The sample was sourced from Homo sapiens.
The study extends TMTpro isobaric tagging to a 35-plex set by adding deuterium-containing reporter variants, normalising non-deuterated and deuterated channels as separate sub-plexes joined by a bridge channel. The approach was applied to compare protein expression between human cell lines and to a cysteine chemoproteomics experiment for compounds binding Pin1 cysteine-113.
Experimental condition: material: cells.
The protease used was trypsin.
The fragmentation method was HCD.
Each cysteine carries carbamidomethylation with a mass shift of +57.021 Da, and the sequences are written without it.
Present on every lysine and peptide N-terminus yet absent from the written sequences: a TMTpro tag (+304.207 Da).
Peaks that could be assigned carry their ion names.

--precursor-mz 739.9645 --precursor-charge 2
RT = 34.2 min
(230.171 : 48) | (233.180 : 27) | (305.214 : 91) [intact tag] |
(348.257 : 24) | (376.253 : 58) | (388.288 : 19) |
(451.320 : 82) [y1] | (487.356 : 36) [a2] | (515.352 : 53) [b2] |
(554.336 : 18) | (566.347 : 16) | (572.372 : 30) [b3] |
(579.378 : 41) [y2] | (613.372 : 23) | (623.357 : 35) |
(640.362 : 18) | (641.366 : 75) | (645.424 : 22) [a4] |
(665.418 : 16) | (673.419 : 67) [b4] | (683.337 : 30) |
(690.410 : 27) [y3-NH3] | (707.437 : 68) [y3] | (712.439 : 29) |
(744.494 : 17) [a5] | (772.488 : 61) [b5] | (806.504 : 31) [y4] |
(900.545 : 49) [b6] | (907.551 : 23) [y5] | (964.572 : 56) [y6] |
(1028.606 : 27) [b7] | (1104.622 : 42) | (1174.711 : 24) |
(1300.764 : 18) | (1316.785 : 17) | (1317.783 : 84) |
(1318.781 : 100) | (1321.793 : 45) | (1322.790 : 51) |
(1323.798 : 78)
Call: PLGTVQQK
Probability: 99%
Runners-up: none in contention
Mods: only the fixed ones
Molecular formula: C54[13C]14H117N13[15N]4O18
Theoretical neutral mass: 1477.9114 Da
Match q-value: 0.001
Source protein: HEAT repeat-containing protein 1 (HEATR1, Q9H583)
Location: 1173-1180
Neutral mass: 1477.914 Da
Order taken from the database: P1-L2